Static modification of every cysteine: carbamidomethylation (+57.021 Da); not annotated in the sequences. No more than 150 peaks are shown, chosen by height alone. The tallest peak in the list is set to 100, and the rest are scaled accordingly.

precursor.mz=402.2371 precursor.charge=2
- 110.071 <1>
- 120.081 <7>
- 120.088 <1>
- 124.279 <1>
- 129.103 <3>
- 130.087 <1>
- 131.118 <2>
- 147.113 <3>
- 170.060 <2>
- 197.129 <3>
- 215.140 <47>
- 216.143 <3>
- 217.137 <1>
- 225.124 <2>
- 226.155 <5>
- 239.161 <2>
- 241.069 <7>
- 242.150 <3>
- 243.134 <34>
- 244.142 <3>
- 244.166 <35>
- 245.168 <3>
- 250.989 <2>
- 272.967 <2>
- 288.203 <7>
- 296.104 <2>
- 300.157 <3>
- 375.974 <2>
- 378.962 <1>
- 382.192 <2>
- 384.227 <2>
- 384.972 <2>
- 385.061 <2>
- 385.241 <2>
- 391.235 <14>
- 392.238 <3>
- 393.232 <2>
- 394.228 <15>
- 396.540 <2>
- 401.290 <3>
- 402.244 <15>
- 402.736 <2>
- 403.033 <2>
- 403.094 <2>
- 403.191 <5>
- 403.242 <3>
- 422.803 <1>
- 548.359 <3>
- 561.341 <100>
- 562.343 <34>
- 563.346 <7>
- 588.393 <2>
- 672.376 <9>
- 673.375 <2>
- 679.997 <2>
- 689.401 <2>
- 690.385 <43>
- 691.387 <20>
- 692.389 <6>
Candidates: {"LQ[+0.9840]GIFPK": 0.99}
Precursor error: +0.9 ppm; Backbone bonds with an ion: 6 of 6; Observed mass: 802.460 Da
Labelled peaks:
F immonium 120.081
y(1)-H2O 129.103
y(1)-NH3 130.087
y(1) 147.113
a(2) 215.140
a(2) M+1 216.143
b(2)-H2O 225.124
y(2)-H2O 226.155
b(2) 243.134
y(2) 244.166
y(2) M+1 245.168
b(3) 300.157
y(3) 391.235
y(3) M+1 392.238
precursor-H2O²⁺ 393.232
y(5) 561.341
y(5) M+1 562.343
y(5) M+2 563.346
y(6) 690.385
y(6) M+1 691.387
y(6) M+2 692.389

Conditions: Organism(s): Homo sapiens. Dissociation method: HCD.